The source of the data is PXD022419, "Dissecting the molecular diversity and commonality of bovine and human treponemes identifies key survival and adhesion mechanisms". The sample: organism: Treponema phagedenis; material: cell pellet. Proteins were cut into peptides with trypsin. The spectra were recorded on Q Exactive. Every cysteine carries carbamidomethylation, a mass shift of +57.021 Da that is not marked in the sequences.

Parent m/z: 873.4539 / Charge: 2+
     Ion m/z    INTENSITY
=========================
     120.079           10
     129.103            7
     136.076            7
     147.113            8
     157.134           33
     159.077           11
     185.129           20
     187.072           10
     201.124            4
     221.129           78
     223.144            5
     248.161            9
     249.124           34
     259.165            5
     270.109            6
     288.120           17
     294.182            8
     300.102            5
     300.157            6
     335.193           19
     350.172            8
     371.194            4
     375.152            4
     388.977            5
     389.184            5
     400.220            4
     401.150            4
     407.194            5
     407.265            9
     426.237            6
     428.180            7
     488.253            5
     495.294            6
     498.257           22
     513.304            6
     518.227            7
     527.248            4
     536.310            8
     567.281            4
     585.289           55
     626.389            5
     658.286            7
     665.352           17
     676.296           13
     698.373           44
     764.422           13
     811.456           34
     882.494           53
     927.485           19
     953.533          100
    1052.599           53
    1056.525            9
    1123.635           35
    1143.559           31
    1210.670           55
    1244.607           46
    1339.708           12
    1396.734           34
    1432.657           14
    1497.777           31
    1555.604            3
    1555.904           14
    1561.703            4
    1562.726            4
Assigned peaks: 120.079 is immonium F | 129.103 is y1-H2O | 136.076 is immonium Y | 147.113 is y1 | 157.134 is AL-CO internal | 159.077 is TG internal | 185.129 is AL internal | 187.072 is GE internal | 201.124 is LS internal | 221.129 is a2 | 248.161 is y2 | 249.124 is b2 | 270.109 is TGE-H2O internal | 288.120 is TGE internal | 335.193 is y3 | 350.172 is b3 | 375.152 is TGES internal | 389.184 is b4-H2O | 407.194 is b4 | 498.257 is y4 | 518.227 is b5-H2O | 567.281 is y5-H2O | 585.289 is y5 | 676.296 is b7-H2O | 698.373 is y6 | 811.456 is y7 | 882.494 is y8 | 953.533 is y9 | 1052.599 is y10 | 1123.635 is y11 | 1210.670 is y12 | 1339.708 is y13 | 1396.734 is y14 | 1497.777 is y15
Proposed peptides: {"TFTGESAVAALLSYSTK": "99%"}
Mods: none
Bond coverage: 15 of 16
Measured neutral mass: 1744.893 Da